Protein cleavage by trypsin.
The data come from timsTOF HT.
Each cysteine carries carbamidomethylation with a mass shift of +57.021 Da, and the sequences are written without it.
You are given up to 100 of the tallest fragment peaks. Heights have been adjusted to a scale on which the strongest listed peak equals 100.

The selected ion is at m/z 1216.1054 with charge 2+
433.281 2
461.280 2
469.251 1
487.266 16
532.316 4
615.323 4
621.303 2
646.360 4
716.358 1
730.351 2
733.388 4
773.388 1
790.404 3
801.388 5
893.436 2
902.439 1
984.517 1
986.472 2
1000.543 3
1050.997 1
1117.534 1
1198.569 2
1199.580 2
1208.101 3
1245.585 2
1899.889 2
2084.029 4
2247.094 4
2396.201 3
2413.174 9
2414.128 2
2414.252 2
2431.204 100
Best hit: LAYIANSGPLWQNTTADQPGWK (prob. 0.99)
PTMs: none
Molecular formula: C111H163N29O33
Theoretical neutral mass: 2430.1968 Da
Mass error: -0.2 ppm
Explained intensity: 85%
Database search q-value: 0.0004
Protein: Tail fiber protein (A0A6M4B7C7)
Measured neutral mass: 2430.196 Da
Order not shown by the fragments: L1-A2, P9-L10, N13-T14, P19-K22
Ions assigned: 487.266: y4, 615.323: y5, 730.351: y6, 801.388: y7, 902.439: y8, 1117.534: y10, 1245.585: y11, 893.436: y16^2, 1899.889: y17, 2084.029: y19, 2247.094: y20, 461.280: b4, 532.316: b5, 646.360: b6, 733.388: b7, 790.404: b8, 1000.543: b10, 986.472: y9-NH3, 716.358: b7-NH3, 773.388: b8-NH3, 433.281: a4, 2431.204: p